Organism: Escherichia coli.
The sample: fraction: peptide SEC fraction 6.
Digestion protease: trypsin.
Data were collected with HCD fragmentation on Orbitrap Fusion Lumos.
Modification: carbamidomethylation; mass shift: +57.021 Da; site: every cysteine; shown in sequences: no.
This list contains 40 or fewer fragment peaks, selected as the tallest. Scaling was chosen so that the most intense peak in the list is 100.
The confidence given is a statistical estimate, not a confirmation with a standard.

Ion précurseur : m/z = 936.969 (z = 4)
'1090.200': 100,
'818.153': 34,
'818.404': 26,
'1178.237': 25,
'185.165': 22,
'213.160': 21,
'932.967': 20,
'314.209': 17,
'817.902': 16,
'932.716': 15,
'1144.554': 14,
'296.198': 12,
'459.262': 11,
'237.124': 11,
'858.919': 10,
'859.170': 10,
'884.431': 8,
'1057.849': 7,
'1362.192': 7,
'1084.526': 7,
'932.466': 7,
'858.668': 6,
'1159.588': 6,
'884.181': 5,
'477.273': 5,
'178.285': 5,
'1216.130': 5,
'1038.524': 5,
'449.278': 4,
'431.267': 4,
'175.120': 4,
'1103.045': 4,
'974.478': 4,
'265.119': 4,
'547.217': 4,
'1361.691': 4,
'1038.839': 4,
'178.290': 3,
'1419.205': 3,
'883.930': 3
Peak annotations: y1 +R at 175.120, y16++ at 974.478, y17++ +K at 1038.524, y18++ +E at 1103.045, y19++ +L at 1159.588, y20++ +L at 1216.130, y22++ +QY at 1361.691, y23++ +D at 1419.205, y25+++ +NY at 1038.839, y26+++ +G at 1057.849, y27+++ +P at 1090.200, y28+++ +Y at 1144.554, y28++++ at 858.668, y29+++ +T at 1178.237, y29++++ at 883.930, b2 +LV at 213.160, b3 +T at 314.209, b4 +Y at 477.273, b3-H2O at 296.198, b4-H2O at 459.262, a2 at 185.165, a4 at 449.278, precursor-H2O++++ at 932.466, precursor-NH3++++ at 932.716, int. TY-CO at 237.124, int. TY at 265.119, int. PGNYD at 547.217, y28++++ isotope at 858.919, y28++++ 2nd isotope at 859.170, y29++++ isotope at 884.181, y29++++ 2nd isotope at 884.431, precursor-NH3++++ isotope at 932.967, y22++ isotope at 1362.192
Peptide matches:
1. LVTYPGNYDQYLLEKEEALRVEELQNAEFDR: fairly high
Mods: none | Calculated monoisotopic mass: 3743.8319 Da | Backbone bonds with an ion: 13 of 30 | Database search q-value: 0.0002 | Organism: Escherichia coli